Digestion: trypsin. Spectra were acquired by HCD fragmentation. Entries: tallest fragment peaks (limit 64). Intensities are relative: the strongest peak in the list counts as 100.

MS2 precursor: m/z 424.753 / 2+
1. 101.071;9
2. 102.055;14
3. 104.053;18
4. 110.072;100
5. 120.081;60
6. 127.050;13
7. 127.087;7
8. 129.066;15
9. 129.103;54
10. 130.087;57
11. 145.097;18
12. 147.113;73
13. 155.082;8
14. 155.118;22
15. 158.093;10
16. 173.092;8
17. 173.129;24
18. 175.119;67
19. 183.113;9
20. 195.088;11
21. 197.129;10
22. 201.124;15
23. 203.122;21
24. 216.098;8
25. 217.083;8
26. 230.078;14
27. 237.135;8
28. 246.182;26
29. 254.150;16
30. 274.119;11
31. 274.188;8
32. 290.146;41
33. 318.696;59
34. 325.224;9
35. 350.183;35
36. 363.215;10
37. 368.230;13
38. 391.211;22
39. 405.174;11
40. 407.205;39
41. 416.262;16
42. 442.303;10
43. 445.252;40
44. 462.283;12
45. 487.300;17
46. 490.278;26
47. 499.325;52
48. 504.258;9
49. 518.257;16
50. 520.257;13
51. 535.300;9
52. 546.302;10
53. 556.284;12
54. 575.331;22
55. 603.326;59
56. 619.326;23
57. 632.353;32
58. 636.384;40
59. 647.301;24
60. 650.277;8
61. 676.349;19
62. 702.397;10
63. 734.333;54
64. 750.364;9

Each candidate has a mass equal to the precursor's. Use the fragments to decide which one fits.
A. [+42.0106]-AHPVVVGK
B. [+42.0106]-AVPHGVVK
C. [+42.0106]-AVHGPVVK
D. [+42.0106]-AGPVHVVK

C, peptide [+42.0106]-AVHGPVVK. Series b and y, matched ions: 4 for A, 8 for B, 12 for C and 6 for D.

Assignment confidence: 0.99
Ion assignments: 110.072: Imm-H, 147.113: y1, 603.326: b6, 318.696: y6^2, 130.087: y1-NH3, 129.103: y1-H2O, 499.325: y5, 636.384: y6, 407.205: b4, 350.183: b3, 246.182: y2, 575.331: a6, 391.211: internal-VHGP, 254.150: internal-GPV, 368.230: y7^2, 442.303: y4, 702.397: b7, 504.258: b5